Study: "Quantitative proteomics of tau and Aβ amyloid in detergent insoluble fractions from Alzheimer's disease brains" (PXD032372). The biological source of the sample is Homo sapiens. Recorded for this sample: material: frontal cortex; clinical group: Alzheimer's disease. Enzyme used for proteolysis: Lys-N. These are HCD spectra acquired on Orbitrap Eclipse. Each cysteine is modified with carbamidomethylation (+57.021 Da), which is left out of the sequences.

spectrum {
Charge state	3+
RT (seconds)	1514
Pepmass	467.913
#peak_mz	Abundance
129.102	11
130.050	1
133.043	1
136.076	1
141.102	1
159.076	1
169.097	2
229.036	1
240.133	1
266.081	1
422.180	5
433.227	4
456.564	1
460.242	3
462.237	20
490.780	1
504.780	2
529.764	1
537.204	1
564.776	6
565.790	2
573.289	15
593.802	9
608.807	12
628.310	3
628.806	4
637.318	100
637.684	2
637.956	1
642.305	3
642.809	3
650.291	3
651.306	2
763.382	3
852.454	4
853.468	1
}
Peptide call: KGAPERILDRCS
Probability: 0.99
Other contenders: nothing close
Chemical formula: C57H100N20O19S | Monoisotopic mass: 1400.7194 Da | Bond coverage: 9 of 11 | Residues the ladder does not order: P4-E5, C11-S12
Fragment ions:
mz,ion
133.043,imm. C(cam)
169.097,b_2-NH3+
240.133,b_3-NH3+
266.081,y_2+
422.180,y_3+
460.242,y_7++
462.237,parent-NH3+++
490.780,b_9++
537.204,y_4+
564.776,y_9-NH3++
573.289,y_9++
608.807,y_10++
628.310,y_11-H2O++
628.806,y_11-NH3++
637.318,y_11++
650.291,y_5+
763.382,y_6+